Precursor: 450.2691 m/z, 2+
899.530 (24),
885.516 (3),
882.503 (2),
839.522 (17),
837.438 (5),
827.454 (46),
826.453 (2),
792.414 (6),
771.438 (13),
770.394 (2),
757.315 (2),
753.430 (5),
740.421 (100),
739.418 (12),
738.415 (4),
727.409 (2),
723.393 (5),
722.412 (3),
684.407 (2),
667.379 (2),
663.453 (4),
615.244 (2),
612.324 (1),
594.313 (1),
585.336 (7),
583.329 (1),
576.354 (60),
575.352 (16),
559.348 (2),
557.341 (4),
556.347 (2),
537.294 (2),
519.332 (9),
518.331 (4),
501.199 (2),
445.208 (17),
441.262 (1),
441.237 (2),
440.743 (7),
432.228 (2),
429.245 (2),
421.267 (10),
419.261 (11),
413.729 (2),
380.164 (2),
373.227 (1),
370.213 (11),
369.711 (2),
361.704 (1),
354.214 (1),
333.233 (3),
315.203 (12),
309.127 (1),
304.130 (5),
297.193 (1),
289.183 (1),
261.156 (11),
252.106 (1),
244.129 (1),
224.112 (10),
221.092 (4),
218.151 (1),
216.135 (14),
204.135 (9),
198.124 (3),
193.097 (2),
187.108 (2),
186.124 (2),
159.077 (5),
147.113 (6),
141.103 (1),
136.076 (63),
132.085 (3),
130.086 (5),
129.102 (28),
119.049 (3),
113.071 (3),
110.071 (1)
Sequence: KSQGALPAK, probability 0.90
Formula: C39H70N12O12
Precursor error: +0.0 ppm
Intensity explained: 20%
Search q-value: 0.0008
Source protein: Unconventional myosin-VIIb (MYO7B, Q6PIF6)
Taxon: Homo sapiens
Precursor neutral mass: 898.524 Da
Peak identities:
129.102	y1-18
130.086	y1-17
147.113	y1
198.124	b2-18
216.135	b2
218.151	y2
297.193	y3-18
315.203	y3
441.262	prec-18(2+)
556.347	y6
557.341	a6
585.336	b6
667.379	y7-17
684.407	y7
753.430	b8
771.438	y8
899.530	prec
Another precursor seems to contribute: ASYGVSKGK, 2+, precursor 448.75. Ions: b2 159.077, y2 204.135, y4 419.261, y5 518.331, y6 575.352, y7 738.415

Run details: Sample origin: Homo sapiens. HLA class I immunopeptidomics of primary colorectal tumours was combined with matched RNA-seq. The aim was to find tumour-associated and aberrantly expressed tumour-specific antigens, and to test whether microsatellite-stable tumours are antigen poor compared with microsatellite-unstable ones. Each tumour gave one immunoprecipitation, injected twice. Digestion: none; peptides measured without protease treatment. Data acquired on Orbitrap Ascend.